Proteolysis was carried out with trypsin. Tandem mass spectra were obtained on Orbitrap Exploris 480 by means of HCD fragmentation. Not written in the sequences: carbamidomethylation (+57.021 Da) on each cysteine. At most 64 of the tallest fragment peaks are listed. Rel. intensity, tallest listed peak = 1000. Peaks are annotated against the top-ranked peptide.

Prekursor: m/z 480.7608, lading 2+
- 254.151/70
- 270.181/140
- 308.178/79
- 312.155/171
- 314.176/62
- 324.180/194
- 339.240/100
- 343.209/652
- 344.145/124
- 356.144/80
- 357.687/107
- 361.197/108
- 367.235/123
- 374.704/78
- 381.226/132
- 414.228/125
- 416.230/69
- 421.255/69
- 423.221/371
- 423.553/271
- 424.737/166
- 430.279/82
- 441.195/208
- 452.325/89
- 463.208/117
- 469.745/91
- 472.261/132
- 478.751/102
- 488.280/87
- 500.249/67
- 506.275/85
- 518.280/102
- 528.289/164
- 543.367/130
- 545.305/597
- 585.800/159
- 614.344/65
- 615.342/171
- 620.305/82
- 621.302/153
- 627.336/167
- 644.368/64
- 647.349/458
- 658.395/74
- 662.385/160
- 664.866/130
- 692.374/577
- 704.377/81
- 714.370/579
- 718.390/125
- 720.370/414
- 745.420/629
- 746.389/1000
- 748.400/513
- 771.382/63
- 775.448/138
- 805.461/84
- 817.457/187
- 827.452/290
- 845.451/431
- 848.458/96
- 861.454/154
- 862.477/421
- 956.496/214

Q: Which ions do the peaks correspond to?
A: 714.370 y6 | 357.687 y6++ | 861.454 y7 | 518.280 b4 | 746.389 b6 | 845.451 b7 | 423.221 b7++ | 827.452 b7-H2O | 414.228 b7-H2O++ | 718.390 a6 | 817.457 a7 | 500.249 int. DRVE

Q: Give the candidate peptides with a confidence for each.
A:
1. VFDRVEVP | 95%
Probably co-isolated: VGLFGGAGVGK, charge 2, m/z 481.28; its peaks: 270.181 b3 | 488.280 y6 | 545.305 y7 | 692.374 y8 | 805.461 y9 | 862.477 y10